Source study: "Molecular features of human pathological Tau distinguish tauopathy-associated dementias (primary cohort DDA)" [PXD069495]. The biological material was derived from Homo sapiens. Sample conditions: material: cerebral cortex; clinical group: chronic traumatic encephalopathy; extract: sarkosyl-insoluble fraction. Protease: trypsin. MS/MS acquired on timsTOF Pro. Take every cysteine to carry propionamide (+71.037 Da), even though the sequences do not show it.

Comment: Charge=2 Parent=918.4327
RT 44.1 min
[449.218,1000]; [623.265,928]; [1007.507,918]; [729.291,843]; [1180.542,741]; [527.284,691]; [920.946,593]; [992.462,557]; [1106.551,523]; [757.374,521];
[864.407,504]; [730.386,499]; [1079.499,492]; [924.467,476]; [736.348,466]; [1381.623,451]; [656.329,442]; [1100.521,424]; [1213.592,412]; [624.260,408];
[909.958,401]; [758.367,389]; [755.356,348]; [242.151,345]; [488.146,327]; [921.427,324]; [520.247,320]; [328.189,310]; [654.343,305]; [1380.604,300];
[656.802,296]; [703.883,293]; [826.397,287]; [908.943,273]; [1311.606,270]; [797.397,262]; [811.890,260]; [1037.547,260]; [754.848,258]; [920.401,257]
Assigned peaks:
- y3, 449.218
- y4, 623.265
- y5, 736.348
- y6, 864.407
- y7, 992.462
- y8, 1079.499
- y9, 1180.542
- y12(2+), 754.848
- b3, 328.189
- b5, 527.284
- b6, 656.329
- b7, 757.374
- b10, 1100.521
- b11, 1213.592
- b8-H2O, 826.397
- int. LQ, 242.151
Shortlist:
1. DVLQAETSQQLCCQK - firm, 99%
Modifications: only the fixed ones
Elemental formula: C74H126N22O28S2
Calculated mass: 1834.8553 Da
Mass error: -2.4 ppm
Bond coverage: 9 of 14
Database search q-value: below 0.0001
Species: Homo sapiens